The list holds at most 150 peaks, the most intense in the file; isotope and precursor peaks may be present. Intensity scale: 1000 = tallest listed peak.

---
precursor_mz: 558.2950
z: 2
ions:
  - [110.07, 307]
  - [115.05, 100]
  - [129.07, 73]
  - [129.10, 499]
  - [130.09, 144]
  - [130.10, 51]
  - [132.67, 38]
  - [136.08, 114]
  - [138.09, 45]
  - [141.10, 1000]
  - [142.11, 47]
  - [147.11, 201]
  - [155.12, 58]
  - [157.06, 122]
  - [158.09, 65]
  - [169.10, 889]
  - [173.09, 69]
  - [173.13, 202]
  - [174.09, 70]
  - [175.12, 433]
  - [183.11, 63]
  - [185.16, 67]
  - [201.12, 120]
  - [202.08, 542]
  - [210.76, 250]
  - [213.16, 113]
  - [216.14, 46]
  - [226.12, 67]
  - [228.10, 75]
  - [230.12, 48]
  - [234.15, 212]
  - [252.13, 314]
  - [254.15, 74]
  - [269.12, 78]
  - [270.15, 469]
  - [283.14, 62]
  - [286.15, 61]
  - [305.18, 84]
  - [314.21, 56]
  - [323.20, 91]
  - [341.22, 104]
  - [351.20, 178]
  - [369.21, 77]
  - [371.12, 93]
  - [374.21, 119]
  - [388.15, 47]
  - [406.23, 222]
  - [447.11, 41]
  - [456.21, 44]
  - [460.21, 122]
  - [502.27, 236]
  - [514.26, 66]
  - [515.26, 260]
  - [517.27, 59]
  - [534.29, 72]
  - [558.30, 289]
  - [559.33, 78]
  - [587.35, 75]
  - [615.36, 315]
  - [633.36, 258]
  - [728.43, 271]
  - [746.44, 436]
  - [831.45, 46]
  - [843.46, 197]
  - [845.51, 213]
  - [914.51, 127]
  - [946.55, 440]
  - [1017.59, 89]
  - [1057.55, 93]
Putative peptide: SNAN(deam)LLQAQR
Match confidence: 99%
Other candidates: -
Formula: C45H78N16O17; Error: +2.1 ppm; Bonds covered: 7 of 9; Source protein: 6-phosphogluconate dehydrogenase, NAD(+)-dependent, decarboxylating (gntZ, P12013); Protein positions: 436-445; Protein's organism: Bacillus subtilis; Observed mass: 1114.575 Da; Order not fixed by the main ion series: S1-N2, A8-Q9
Peaks accounted for: y1 +R (175.12) | y3 +AQ (374.21) | y4 +Q (502.27) | y5 +L (615.36) | y6 +L (728.43) | y7 +N(deam) (843.46) | y8 +A (914.51) | b2 +SN (202.08) | b4 +AN(deam) (388.15) | y1-NH3 (158.09) | y2-NH3 (286.15) | b4-NH3 (371.12) | a2 (174.09)

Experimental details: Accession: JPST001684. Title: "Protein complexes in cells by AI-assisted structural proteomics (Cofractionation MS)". Taxonomy: Bacillus subtilis subsp. subtilis str. 168. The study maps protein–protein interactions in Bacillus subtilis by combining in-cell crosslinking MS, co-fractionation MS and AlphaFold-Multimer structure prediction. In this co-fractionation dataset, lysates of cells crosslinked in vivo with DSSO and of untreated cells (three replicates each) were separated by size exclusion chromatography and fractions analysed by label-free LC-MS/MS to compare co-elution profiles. Experimental condition: strain: 168. The peptides come from proteins digested with trypsin. The data come from Q Exactive.